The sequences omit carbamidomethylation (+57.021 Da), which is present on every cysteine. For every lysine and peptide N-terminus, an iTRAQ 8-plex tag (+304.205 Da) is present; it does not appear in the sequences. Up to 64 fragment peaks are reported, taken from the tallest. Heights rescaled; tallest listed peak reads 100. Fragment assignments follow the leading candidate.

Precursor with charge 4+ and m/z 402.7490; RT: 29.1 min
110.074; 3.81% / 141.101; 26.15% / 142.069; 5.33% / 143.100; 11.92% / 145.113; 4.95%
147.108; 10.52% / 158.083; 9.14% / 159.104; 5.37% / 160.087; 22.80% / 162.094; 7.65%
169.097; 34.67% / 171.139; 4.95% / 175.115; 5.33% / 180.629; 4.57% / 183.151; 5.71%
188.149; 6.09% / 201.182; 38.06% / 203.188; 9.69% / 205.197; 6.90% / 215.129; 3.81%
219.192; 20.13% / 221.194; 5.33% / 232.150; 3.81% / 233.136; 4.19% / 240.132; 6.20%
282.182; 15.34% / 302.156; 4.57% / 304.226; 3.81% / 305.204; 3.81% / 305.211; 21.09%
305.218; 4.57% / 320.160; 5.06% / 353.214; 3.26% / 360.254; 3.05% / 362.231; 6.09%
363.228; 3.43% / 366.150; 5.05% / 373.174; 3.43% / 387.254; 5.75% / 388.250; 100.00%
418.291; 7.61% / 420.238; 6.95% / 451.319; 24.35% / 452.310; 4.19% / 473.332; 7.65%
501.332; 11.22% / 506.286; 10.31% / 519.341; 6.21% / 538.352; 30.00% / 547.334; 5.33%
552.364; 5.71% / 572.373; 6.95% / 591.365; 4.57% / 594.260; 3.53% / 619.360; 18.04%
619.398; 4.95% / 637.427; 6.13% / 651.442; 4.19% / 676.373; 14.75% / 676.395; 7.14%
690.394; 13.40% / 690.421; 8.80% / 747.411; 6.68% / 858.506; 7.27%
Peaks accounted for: 451.319 (y1), 552.364 (y2), 651.442 (y3), 418.291 (b1), 547.334 (b2), 676.373 (b3), 747.411 (b4), 519.341 (a2), 305.211 (tag ion)
Peptide call: LEEAPLVTK
P(correct): 90%
Mods: only the fixed ones | Error: -5.4 ppm | Explained intensity: 14% | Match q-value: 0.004 | Protein: Tether containing UBX domain for GLUT4 (Aspscr1, Q8VBT9) | Protein positions: 362-370 | Organism: Mus musculus

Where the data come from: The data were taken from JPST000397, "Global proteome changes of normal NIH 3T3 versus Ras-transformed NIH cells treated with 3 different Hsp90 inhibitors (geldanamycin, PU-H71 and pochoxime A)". The sample was obtained from Mus musculus. Conditions of this sample: material: cultured fibroblast cells; time: 24 h treatment; medium: DMEM with 10% fetal bovine serum; mixed in run: normal NIH-3T3 and Ras-transformed NIH-3T3 cells treated with vehicle (DMSO), geldanamycin, PU-H71 or pochoxime A. Enzyme: trypsin. Spectrometer: TripleTOF 5600.